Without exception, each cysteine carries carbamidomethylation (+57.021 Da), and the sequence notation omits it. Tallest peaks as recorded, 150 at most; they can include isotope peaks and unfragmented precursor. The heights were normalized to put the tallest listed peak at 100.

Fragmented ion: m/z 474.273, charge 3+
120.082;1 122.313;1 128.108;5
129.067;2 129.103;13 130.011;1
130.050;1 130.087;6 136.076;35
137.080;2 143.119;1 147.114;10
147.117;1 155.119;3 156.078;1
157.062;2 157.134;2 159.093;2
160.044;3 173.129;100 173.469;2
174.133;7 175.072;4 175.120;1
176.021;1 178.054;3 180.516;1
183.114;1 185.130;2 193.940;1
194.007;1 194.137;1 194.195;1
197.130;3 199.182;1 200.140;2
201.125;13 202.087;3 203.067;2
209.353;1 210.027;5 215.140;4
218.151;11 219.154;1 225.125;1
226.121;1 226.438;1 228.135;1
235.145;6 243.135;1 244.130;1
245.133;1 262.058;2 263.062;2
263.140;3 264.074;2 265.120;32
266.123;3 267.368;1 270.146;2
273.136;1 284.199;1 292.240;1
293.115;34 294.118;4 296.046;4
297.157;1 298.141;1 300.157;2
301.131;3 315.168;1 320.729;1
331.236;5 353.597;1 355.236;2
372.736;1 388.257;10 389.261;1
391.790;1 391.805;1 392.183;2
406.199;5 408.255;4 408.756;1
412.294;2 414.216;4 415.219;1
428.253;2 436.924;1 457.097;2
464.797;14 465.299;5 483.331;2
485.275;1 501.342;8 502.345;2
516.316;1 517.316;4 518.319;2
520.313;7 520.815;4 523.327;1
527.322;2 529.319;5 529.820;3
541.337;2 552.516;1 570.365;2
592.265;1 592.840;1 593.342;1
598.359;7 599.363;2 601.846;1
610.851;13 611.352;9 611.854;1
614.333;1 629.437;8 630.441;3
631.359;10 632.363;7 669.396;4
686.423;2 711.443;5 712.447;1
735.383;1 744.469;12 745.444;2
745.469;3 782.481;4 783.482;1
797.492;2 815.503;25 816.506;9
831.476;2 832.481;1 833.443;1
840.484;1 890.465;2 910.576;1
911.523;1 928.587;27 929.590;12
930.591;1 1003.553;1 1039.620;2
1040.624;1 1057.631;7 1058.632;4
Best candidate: TVYELADKLGLAK (secure, 99%)
Formula: C65H109N15O20 | Backbone bonds with an ion: 11 of 12 | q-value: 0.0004 | Protein match: Formate--tetrahydrofolate ligase (ftsH, Q1PUK7) | Location: 23-35 | Taxon: Kuenenia stuttgartiensis | Order taken from the database: T1-V2
Labelled peaks: y1-H2O at 129.103, y1-NH3 at 130.087, Imm-Y at 136.076, Imm-Y+i at 137.080, y1 at 147.114, int. LA-CO at 157.134, a2 at 173.129, a2+i at 174.133, b2-H2O at 183.114, int. LA at 185.130, y2-H2O at 200.140, b2 at 201.125, int. EL-CO at 215.140, y2 at 218.151, y2+i at 219.154, int. EL-H2O at 225.125, int. VY-CO at 235.145, int. EL at 243.135, int. DK at 244.130, int. VY at 263.140, int. YE-CO at 265.120, int. YE-CO+i at 266.123, int. LGL at 284.199, int. YE at 293.115, int. YE+i at 294.118, int. LAD at 300.157, int. ADK at 315.168, y3 at 331.236, int. LGLA at 355.236, y7(2+) at 372.736, y4 at 388.257, y4+i at 389.261, int. VYE at 392.183, int. YEL at 406.199, y8(2+) at 408.255, y8(2+)+i at 408.756, int. KLGL at 412.294, int. LADK at 428.253, y9(2+) at 464.797, y9(2+)+i at 465.299, y5 at 501.342, y5+i at 502.345, y10-H2O(2+) at 520.313, y10-H2O(2+)+i at 520.815, y10(2+) at 529.319, y10(2+)+i at 529.820, y11-H2O(2+) at 601.846, y11(2+) at 610.851, y11(2+)+i at 611.352, y11(2+)+2i at 611.854, y6 at 629.437, y6+i at 630.441, y7 at 744.469, y7+i at 745.469, y8-H2O at 797.492, y8 at 815.503, y8+i at 816.506, y9-H2O at 910.576, y9 at 928.587, y9+i at 929.590, y9+2i at 930.591, y10-H2O at 1039.620, y10-H2O+i at 1040.624, y10 at 1057.631, y10+i at 1058.632

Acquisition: Species sampled: Candidatus Kuenenia stuttgartensis. Cell extract of the anammox bacterium Kuenenia stuttgartiensis strain CSTR1 was separated by size exclusion chromatography into 0.5 mL fractions. Each fraction and the crude extract were analysed by shotgun proteomics to map protein elution profiles. Recorded for this sample: run type: fraction series; strain: CSTR1; material: cell extract; extract: size exclusion fraction F4 (0.5 mL); fraction: F4. enzyme=trypsin. Fragment spectra were generated by HCD and measured on Orbitrap Fusion.